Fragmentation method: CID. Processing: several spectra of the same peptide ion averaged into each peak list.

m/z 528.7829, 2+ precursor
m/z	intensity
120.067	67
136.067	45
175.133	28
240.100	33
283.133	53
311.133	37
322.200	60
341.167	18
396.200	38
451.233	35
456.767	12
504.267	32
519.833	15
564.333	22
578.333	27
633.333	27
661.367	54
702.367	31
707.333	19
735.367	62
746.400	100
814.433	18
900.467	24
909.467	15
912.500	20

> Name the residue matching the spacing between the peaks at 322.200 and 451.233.
Observed 129.033, residue mass 129.043, matched to glutamate (E).

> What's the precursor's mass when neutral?
Computed: 1055.551 Da. Method: (m/z − 1.00728) × 2.

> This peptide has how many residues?
It contains 8 residues.

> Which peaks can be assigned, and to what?
y2 at 322.200, y3 at 451.233, y4 at 564.333, y5 at 661.367, b2 at 240.100, b3 at 396.200, b6 at 735.367

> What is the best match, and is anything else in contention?
Q(pyro)QRPLEFR
Confidence: firm

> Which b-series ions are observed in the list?
b2, b3 and b6.